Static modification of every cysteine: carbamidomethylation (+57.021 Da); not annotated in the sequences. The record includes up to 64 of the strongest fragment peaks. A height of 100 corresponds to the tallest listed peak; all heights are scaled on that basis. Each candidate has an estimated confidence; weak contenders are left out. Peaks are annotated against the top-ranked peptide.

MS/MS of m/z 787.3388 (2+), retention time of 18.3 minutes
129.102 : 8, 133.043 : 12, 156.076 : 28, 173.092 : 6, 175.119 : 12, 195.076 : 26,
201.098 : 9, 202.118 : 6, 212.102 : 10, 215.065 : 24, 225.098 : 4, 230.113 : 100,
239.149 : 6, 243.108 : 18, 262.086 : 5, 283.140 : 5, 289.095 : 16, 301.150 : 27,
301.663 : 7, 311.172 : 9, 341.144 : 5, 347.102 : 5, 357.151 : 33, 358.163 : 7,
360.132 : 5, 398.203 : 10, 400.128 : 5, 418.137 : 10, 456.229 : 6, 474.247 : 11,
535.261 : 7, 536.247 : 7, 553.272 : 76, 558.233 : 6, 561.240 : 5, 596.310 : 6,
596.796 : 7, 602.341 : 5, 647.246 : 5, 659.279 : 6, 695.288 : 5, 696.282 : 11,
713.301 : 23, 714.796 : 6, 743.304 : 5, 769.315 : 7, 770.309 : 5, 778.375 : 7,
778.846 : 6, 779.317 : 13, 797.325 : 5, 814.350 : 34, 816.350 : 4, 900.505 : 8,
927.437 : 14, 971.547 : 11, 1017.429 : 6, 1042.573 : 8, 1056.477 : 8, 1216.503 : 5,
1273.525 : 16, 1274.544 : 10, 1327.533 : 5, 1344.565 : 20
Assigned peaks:
156.076,y(1)
243.108,y(2)
357.151,y(3)
553.272,y(5)
713.301,y(6)
814.350,y(7)
927.437,y(8)
1056.477,y(9)
1216.503,y(10)
1273.525,y(11)
1344.565,y(12)
230.113,b(2)
301.150,b(3)
647.246,b(6)
225.098,y(2)-H2O
535.261,y(5)-H2O
536.247,y(5)-NH3
695.288,y(6)-H2O
696.282,y(6)-NH3
797.325,y(7)-NH3
1327.533,y(12)-NH3
212.102,b(2)-H2O
283.140,b(3)-H2O
341.144,b(4)-NH3
743.304,b(7)-NH3
202.118,a(2)
262.086,internal-TC
289.095,internal-AGC
311.172,internal-PVN
347.102,internal-GCE
398.203,internal-PVNS
418.137,internal-AGCE
133.043,imm(C(cam))
Proposed peptides:
* TQAGCEITCPVNSH, 0.99
Modified residues: only the fixed ones; Elemental formula: C62H100N20O24S2; Monoisotopic mass: 1572.6661 Da; Mass error: -1.9 ppm; Matched intensity: 68%; Cleavages seen: 11 of 13; Source protein: Mucin-2 (Fcgbpl1, E9PVG8); Observed mass: 1572.663 Da; Termini: one end was not made by the enzyme

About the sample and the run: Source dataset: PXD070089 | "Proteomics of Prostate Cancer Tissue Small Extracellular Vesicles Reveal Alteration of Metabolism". The sample analysed here came from Mus musculus. Conditions of this sample: material: prostate tissue small extracellular vesicles; extract: ultracentrifugation with iodixanol density cushion. Peptides were generated by digestion with trypsin. Peptides were fragmented with HCD and the spectra were recorded on Q Exactive HF.